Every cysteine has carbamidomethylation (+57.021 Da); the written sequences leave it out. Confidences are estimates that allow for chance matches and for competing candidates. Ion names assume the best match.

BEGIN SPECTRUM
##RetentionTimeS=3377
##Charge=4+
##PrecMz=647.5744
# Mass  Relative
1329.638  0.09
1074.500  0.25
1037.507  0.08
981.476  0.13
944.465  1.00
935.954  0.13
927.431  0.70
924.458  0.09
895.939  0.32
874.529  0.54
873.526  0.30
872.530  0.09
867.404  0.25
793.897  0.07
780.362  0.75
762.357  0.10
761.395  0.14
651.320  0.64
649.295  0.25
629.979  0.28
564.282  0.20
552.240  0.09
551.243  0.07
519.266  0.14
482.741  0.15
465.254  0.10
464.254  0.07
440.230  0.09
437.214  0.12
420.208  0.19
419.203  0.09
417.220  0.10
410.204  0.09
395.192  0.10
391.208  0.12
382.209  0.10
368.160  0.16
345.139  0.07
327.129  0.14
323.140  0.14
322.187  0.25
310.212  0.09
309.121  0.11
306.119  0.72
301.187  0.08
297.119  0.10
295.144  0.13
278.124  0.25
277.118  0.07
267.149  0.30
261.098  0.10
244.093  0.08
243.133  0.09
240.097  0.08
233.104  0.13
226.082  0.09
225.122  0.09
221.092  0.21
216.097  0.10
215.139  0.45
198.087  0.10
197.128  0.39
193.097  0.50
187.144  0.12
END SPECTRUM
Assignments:
519.266,y4
761.395,y6 +LE
924.458,y7 +Y
981.476,y8 +G
1329.638,y11 +PNH
793.897,y13++ +TR
895.939,y15++ +GF
944.465,y16++ +P
629.979,y16+++
243.133,b2 +EL
935.954,y16-NH3++
225.122,b2-H2O
215.139,a2
327.129,int. ENT-H2O
345.139,int. ENT
Likeliest peptide: ELENTIPGFTRPNHGYLESWAR 90%
Modified residues: none
Formula: C116H171N33O35
Share of listed intensity explained: 25%
From protein: Uracil-DNA glycosylase (ung, Q8X444)
Location: 95-116

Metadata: Organism: Escherichia coli. Protein digestion was performed with trypsin. Mass spectrometer Q Exactive, fragmentation HCD.